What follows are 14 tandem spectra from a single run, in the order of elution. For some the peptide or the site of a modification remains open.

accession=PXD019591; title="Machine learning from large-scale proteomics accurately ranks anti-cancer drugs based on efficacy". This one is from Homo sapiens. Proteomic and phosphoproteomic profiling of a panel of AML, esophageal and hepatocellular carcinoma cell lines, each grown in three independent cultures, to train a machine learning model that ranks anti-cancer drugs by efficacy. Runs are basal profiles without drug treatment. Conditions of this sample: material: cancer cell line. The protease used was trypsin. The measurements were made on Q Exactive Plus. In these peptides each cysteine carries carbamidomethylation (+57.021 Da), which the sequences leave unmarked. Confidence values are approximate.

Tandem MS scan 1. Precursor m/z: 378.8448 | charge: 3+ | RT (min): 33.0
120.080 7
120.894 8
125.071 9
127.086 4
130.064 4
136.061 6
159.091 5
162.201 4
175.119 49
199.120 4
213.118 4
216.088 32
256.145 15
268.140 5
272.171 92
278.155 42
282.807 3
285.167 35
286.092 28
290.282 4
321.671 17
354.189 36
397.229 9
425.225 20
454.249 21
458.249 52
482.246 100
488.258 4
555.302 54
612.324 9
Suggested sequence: RQS(ph)AGPWPR
Match confidence: firm
Close rivals: nothing close
Fragment ions: 175.12 y1+; 272.17 y2+; 458.25 y3+; 555.30 y4+; 278.16 y4++; 612.32 y5+; 285.17 b2+; 268.14 b2-NH3+; 354.19 b3-H3PO4+; 425.23 b4-H3PO4+; 213.12 b4-H3PO4++; 482.25 b5-H3PO4+; 159.09 immonium W

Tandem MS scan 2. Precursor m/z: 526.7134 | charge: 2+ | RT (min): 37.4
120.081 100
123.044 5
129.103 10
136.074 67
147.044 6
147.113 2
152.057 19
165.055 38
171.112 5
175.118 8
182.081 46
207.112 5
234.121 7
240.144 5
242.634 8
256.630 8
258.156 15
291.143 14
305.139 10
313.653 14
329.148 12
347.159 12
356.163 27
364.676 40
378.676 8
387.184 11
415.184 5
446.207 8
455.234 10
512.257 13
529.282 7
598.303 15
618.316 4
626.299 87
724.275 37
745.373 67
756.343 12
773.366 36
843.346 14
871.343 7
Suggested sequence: RTQS(ph)GNFY
Match confidence: good
Close rivals: nothing close
Fragment ions: 182.08 y1+; 329.15 y2+; 258.16 b2+; 724.28 b6+; 871.34 b7+; 240.14 b2-H2O+; 455.23 b4-H3PO4+; 512.26 b5-H3PO4+; 256.63 b5-H3PO4++; 626.30 b6-H3PO4+; 313.65 b6-H3PO4++; 773.37 b7-H3PO4+; 387.18 b7-H3PO4++; 843.35 a7+; 120.08 immonium F; 136.07 immonium Y

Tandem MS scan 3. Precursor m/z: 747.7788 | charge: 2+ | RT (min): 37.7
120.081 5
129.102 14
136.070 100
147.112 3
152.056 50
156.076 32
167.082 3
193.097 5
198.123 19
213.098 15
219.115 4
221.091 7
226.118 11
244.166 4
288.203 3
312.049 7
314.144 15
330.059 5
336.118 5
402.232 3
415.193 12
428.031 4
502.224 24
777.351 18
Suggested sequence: YGDGGS(ph)TFQSTTGH
Match confidence: fair
Close rivals: YGDGGST(ph)FQSTTGH [speculative]
Fragment ions, assuming the first: 156.08 y1+; 213.10 y2+; 314.14 y3+; 415.19 y4+; 502.22 y5+; 777.35 y7+; 221.09 b2+; 336.12 b3+; 193.10 a2+; 120.08 immonium F

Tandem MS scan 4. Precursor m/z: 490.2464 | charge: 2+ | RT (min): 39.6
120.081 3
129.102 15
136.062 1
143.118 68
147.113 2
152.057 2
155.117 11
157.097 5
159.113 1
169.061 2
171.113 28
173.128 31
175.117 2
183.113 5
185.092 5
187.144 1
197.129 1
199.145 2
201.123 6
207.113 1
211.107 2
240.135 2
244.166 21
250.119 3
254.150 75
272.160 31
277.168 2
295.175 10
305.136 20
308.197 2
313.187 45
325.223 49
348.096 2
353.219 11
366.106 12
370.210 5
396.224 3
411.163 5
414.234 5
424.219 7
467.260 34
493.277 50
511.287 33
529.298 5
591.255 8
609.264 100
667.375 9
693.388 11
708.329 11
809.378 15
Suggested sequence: GLTVPTS(ph)PK
Match confidence: firm
Close rivals: nothing close
Fragment ions: 147.11 y1+; 244.17 y2+; 411.16 y3+; 609.26 y5+; 305.14 y5++; 708.33 y6+; 809.38 y7+; 171.11 b2+; 272.16 b3+; 129.10 y1-H2O+; 313.19 y3-H3PO4+; 414.23 y4-H3PO4+; 511.29 y5-H3PO4+; 591.26 y5-H2O+; 254.15 b3-H2O+; 353.22 b4-H2O+; 143.12 a2+; 173.13 TV-CO internal; 183.11 TV-H2O internal; 197.13 VP internal; 201.12 TV internal; 348.10 PTS(ph)-H2O internal; 366.11 PTS(ph) internal

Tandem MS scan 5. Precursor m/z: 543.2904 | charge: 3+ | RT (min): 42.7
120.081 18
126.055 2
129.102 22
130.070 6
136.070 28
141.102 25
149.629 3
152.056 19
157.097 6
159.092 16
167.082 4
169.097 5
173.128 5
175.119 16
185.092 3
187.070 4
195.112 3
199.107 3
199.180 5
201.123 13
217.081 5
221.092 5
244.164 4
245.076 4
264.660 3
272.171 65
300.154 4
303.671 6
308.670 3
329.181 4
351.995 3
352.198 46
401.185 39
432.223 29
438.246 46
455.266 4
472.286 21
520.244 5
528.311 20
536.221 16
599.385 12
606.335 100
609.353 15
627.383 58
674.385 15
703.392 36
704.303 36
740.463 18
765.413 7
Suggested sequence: KAQSLVISPPAPS(ph)PR
Match confidence: firm
Close rivals: nothing close
Fragment ions: 175.12 y1+; 272.17 y2+; 536.22 y4+; 704.30 y6+; 401.19 y7++; 528.31 b5+; 264.66 b5++; 627.38 b6+; 740.46 b7+; 438.25 y4-H3PO4+; 606.34 y6-H3PO4+; 303.67 y6-H3PO4++; 703.39 y7-H3PO4+; 352.20 y7-H3PO4++; 599.39 a6+; 141.10 PA-CO internal; 157.10 SP-CO internal; 167.08 SP-H2O internal; 169.10 PA internal; 173.13 SL-CO internal; 185.09 SP internal; 195.11 PP internal; 201.12 SL internal; 329.18 QSL internal

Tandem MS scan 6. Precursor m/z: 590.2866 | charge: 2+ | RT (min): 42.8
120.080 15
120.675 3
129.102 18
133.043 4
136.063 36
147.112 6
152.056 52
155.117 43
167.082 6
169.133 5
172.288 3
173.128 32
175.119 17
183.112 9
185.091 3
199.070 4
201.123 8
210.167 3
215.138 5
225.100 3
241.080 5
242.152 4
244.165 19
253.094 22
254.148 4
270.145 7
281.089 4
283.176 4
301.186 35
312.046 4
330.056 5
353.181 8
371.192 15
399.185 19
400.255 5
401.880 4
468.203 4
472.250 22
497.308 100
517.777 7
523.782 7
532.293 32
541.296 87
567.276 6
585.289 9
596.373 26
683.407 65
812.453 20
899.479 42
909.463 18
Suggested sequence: S(ph)ISESVPVGPK
Match confidence: firm
Close rivals: nothing close
Fragment ions: 147.11 y1+; 244.17 y2+; 301.19 y3+; 400.26 y4+; 497.31 y5+; 596.37 y6+; 683.41 y7+; 812.45 y8+; 899.48 y9+; 281.09 b2+; 129.10 y1-H2O+; 283.18 y3-H2O+; 183.11 b2-H3PO4+; 270.15 b3-H3PO4+; 399.19 b4-H3PO4+; 585.29 b6-H3PO4+; 253.09 a2+; 541.30 parent-H3PO4++; 173.13 IS-CO internal; 201.12 IS internal; 254.15 PVG internal

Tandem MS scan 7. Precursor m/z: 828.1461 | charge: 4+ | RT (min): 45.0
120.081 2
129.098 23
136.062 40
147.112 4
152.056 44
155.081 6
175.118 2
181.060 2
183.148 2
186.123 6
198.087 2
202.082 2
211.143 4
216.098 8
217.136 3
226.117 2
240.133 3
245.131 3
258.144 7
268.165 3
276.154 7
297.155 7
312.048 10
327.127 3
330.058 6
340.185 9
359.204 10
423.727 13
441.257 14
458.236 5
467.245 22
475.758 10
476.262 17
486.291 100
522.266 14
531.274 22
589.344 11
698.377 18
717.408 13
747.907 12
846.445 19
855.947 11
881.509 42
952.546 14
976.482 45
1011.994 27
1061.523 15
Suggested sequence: GAPGLAHLQESQAGS(ph)DTDVEEGKAPQAVPLEK
Match confidence: fair
Close rivals: GAPGLAHLQES(ph)QAGSDTDVEEGKAPQAVPLEK [speculative]
Fragment ions, assuming the first: 147.11 y1+; 276.15 y2+; 486.29 y4+; 881.51 y8+; 441.26 y8++; 952.55 y9+; 698.38 y13++; 747.91 y14++; 855.95 y16++; 226.12 b3+; 717.41 b8+; 359.20 b8++; 1061.52 b11+; 531.27 b11++; 258.14 y2-H2O+; 976.48 y19-H3PO4++; 1011.99 y20-H3PO4++; 522.27 b11-H2O++; 155.08 PG internal; 183.15 PL-CO internal; 186.12 GK internal; 198.09 SQ-H2O internal; 211.14 PL internal; 216.10 SQ internal; 268.17 PGL internal; 297.16 APQ internal; 340.19 PLE internal; 476.26 PGLAH internal; 589.34 PGLAHL internal

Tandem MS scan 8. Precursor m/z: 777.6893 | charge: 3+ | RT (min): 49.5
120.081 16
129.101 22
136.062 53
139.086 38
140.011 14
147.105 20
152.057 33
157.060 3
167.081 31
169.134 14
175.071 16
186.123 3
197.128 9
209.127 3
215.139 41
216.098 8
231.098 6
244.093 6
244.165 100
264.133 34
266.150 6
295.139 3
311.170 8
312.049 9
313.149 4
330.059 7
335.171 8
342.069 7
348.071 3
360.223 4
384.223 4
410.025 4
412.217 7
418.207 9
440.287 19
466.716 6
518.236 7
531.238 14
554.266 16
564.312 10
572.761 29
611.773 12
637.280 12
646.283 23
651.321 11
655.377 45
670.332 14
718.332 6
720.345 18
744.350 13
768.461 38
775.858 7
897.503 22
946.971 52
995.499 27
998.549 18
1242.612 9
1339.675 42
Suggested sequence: SSS(ph)PPATHFPDETEITNPVPK
Match confidence: good
Close rivals: S(ph)SSPPATHFPDETEITNPVPK [speculative]; SS(ph)SPPATHFPDETEITNPVPK [speculative]
Fragment ions, assuming the first: 244.17 y2+; 440.29 y4+; 655.38 y6+; 768.46 y7+; 897.50 y8+; 998.55 y9+; 1242.61 y11+; 1339.68 y12+; 946.97 y17++; 995.50 y18++; 175.07 b2+; 342.07 b3+; 129.10 y1-H2O+; 157.06 b2-H2O+; 244.09 b3-H3PO4+; 169.13 PV-CO internal; 197.13 PV internal; 215.14 IT internal; 216.10 TN internal; 231.10 ET internal; 266.15 PPA internal; 295.14 TNP-H2O internal; 311.17 NPV internal; 313.15 TNP internal; 412.22 TNPV internal; 651.32 PPATHF internal; 120.08 immonium F

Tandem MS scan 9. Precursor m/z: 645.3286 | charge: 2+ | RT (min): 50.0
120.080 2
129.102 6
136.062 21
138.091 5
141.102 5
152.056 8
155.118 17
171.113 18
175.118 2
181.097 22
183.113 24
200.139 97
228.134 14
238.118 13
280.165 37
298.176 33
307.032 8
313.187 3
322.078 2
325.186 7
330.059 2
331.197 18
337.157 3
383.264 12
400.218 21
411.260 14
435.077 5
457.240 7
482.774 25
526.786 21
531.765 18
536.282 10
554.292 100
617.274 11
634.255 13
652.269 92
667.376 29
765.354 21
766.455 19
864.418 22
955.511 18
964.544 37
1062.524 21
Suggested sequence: NLPTVLPGS(ph)PSK
Match confidence: firm
Close rivals: nothing close
Fragment ions: 331.20 y3+; 652.27 y6+; 765.35 y7+; 864.42 y8+; 1062.52 y10+; 531.77 y10++; 228.13 b2+; 325.19 b3+; 129.10 y1-H2O+; 313.19 y3-H2O+; 400.22 y4-H3PO4+; 457.24 y5-H3PO4+; 554.29 y6-H3PO4+; 634.26 y6-H2O+; 667.38 y7-H3PO4+; 964.54 y10-H3PO4+; 482.77 y10-H3PO4++; 200.14 a2+; 280.17 PTV-H2O internal; 298.18 PTV internal; 322.08 PGS(ph) internal; 411.26 LPTV internal

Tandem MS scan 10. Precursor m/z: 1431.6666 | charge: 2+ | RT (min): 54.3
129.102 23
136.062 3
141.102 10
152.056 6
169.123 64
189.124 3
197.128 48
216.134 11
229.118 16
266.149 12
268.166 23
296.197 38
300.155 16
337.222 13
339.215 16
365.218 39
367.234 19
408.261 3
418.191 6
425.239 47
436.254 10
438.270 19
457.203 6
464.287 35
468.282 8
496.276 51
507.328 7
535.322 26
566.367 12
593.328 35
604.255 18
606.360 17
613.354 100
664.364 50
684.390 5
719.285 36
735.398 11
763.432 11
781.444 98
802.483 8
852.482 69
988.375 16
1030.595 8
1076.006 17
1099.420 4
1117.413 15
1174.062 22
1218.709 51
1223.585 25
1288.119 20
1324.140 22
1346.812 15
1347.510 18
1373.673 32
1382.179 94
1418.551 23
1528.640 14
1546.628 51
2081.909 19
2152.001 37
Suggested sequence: LPGPAVEGPSATGPEIIRSPQDDASS(ph)PH
Match confidence: speculative
Close rivals: LPGPAVEGPSATGPEIIRS(ph)PQDDASSPH [speculative]; LPGPAVEGPSATGPEIIRSPQDDAS(ph)SPH [speculative]
Fragment ions, assuming the first: 268.17 b3+; 365.22 b4+; 436.25 b5+; 535.32 b6+; 664.36 b7+; 337.22 a4+; 408.26 a5+; 507.33 a6+

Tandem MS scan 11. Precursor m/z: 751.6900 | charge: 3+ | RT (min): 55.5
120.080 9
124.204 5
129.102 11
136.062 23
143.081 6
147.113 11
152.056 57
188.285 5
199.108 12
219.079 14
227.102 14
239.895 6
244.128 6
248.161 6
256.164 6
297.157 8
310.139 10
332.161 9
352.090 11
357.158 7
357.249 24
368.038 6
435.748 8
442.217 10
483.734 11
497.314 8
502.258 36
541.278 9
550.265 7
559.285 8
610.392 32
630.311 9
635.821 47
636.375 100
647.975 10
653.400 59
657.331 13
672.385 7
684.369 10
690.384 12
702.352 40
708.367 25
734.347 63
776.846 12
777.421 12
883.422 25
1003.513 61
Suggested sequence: AATMALAAPSS(ph)PTPESPTMLTK
Match confidence: fair
Close rivals: AATMALAAPSSPT(ph)PESPTMLTK [speculative]; AATMALAAPS(ph)SPTPESPTMLTK [speculative]
Fragment ions, assuming the first: 147.11 y1+; 248.16 y2+; 690.38 y6+; 777.42 y7+; 1003.51 y9+; 502.26 y9++; 776.85 y14++; 143.08 b2+; 244.13 b3+; 559.29 b6+; 129.10 y1-H2O+; 672.39 y6-H2O+; 635.82 y12-H3PO4++; 357.16 b4-H2O+; 541.28 b6-H2O+; 256.16 ALA internal; 352.09 PSS(ph) internal

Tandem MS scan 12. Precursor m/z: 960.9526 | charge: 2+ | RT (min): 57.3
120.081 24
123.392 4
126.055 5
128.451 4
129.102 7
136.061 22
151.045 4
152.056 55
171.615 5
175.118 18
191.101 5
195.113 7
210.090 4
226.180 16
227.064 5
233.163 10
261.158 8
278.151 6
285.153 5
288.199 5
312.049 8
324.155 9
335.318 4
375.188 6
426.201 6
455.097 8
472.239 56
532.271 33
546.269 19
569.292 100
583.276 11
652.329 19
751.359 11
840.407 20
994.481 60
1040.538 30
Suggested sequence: IFPPETSASVAAT(ph)PPPSTA
Match confidence: tentative
Close rivals: IFPPETSAS(ph)VAATPPPSTA [speculative]; IFPPETS(ph)ASVAATPPPSTA [speculative]
Fragment ions, assuming the first: 191.10 y2+; 375.19 y4+; 472.24 y5+; 569.29 y6+; 261.16 b2+; 652.33 y7-H3PO4+; 233.16 a2+; 324.16 PPE internal; 120.08 immonium F

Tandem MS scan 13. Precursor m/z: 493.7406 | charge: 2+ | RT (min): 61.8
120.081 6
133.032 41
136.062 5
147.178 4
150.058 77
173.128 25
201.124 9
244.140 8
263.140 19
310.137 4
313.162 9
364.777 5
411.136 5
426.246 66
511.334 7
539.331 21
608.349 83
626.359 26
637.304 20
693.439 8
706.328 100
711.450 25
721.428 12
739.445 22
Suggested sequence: RSS(ph)LLSLM
Match confidence: good
Close rivals: RS(ph)SLLSLM [speculative]
Fragment ions, assuming the first: 150.06 y1+; 263.14 y2+; 244.14 b2+; 411.14 b3+; 637.30 b5+; 313.16 b3-H3PO4+; 426.25 b4-H3PO4+; 539.33 b5-H3PO4+; 626.36 b6-H3PO4+; 706.33 b6-H2O+; 739.45 b7-H3PO4+; 173.13 LS-CO internal; 201.12 LS internal

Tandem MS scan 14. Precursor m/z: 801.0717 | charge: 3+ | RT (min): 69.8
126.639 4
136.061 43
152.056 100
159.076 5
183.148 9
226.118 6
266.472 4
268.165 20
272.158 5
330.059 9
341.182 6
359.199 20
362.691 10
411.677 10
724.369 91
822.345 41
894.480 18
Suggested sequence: SALSLELQEVEPLGLPQAS(ph)PSR
Match confidence: tentative
Close rivals: nothing close
Fragment ions: 822.35 y7+; 411.68 y7++; 159.08 b2+; 272.16 b3+; 724.37 y7-H3PO4+; 362.69 y7-H3PO4++; 894.48 y9-H3PO4+; 341.18 b4-H2O+; 226.12 PQ internal; 268.17 PLG internal